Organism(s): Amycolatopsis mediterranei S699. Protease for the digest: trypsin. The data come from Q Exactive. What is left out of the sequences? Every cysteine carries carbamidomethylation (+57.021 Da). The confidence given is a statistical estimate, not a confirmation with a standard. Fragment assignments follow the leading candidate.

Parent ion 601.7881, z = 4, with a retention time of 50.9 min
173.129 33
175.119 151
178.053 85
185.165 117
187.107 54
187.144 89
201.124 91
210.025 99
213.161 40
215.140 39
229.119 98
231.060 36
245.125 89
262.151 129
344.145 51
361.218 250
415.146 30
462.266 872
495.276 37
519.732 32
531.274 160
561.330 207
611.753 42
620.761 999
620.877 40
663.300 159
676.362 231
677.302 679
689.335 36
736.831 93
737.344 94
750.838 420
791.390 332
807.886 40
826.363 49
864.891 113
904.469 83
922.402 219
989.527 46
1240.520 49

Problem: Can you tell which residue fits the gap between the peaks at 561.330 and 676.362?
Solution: Difference 115.032, in line with aspartate (D) (residue mass 115.027).

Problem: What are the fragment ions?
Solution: 175.119 (y1 +R) | 262.151 (y2 +S) | 361.218 (y3 +V) | 462.266 (y4 +T) | 561.330 (y5 +V) | 676.362 (y6 +D) | 791.390 (y7 +D) | 904.469 (y8 +L) | 519.732 (b10++) | 1240.520 (b12 +SD) | 620.761 (b12++) | 677.302 (b13++ +I) | 750.838 (b14++ +F) | 864.891 (b16++ +LD) | 922.402 (b17++ +D) | 245.125 (y2-NH3) | 611.753 (b12-H2O++) | 173.129 (internal VT-CO) | 187.107 (internal VS) | 201.124 (internal VT) | 229.119 (internal DI) | 231.060 (internal DD) | 344.145 (internal LDD) | 415.146 (internal PDSD)

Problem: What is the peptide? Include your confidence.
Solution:
1. DTTSAGRHPDSDIFLDDVTVSR | 99%

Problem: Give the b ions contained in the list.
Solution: b10, b12, b13, b14, b16 and b17.